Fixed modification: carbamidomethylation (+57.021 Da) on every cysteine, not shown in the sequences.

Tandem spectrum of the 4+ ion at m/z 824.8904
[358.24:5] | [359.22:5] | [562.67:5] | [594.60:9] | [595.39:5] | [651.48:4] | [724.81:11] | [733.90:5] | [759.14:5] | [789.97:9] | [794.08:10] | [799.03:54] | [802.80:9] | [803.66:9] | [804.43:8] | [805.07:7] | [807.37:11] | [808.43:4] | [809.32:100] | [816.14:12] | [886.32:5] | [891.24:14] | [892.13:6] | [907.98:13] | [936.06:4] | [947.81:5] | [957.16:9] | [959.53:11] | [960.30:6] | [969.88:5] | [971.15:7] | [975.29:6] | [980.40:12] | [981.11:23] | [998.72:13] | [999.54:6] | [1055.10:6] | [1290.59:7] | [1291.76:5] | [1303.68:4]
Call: FGQAATM(+15.99)EGIGAIGGTPPAFNRPAPGAEFAPNK, carrying a calcium ion in place of two protons (+37.947 Da) at an undetermined site
P(correct): 0.40
Interpreted peaks: {"358.24": "y3", "594.60": "y17+++ or b12++", "794.08": "y15++", "807.37": "b17++", "891.24": "y17++ or b19++", "907.98": "y27+++", "969.88": "y19++", "998.72": "y20++", "1055.10": "y21++"}

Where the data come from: organism=Rattus norvegicus. Sample conditions: strain: A10 (ATCC CRL-1476); material: aortic vascular smooth muscle cells; medium: high glucose DMEM with 10% fetal bovine serum; treatment: rabbit serum control pull-down; extract: immunoprecipitate eluate. The proteins were cleaved with trypsin. Tandem mass spectra were obtained on LTQ Orbitrap Elite by means of CID fragmentation. Expect fragment mass errors of up to 0.5 m/z.